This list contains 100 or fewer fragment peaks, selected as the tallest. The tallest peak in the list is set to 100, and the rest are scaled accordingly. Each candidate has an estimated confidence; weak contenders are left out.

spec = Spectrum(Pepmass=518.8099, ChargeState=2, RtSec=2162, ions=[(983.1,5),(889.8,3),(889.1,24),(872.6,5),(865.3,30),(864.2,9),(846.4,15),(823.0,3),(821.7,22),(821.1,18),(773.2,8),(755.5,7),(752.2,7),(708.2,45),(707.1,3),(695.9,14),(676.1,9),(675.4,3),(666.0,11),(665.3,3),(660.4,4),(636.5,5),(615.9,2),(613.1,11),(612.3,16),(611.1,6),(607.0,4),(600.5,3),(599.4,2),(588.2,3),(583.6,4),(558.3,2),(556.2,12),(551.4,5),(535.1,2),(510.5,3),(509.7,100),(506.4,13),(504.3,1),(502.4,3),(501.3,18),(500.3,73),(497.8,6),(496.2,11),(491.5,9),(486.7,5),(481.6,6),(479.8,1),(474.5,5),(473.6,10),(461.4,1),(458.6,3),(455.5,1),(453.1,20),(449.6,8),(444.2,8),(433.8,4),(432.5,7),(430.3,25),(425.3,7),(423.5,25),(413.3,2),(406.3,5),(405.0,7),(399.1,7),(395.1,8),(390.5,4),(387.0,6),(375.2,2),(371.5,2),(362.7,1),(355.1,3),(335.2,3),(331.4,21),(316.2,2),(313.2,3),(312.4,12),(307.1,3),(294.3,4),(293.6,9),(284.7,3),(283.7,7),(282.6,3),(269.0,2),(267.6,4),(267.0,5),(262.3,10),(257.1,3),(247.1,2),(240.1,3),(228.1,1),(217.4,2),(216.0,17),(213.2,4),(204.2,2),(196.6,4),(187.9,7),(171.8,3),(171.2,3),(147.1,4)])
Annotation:
147.1 → y1
506.4 → y4
708.2 → y6
821.7 → y7
216.0 → b2
430.3 → b4
228.1 → y2-H2O
660.4 → b6-H2O
509.7 → prec-H2O++
Candidate: NTLTTFLVK (confidence 95%)
Chemical formula: C48H81N11O14
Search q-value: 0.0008
Protein: asparagine synthase (glutamine-hydrolyzing) (C8U37_106129, A0A2T5IMF6)
Location: 403-411
Species: Trichococcus patagoniensis

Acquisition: The sample originates from Trichococcus patagoniensis. Conditions of this sample: strain: DSM 18806T; material: cells; treatment: growth at 30 °C; extract: French press lysate, in-gel tryptic digest; fraction: gel slice a. enzyme=trypsin. Acquisition: CID on LTQ Orbitrap. MS2 resolution: low (0.5 m/z tolerance).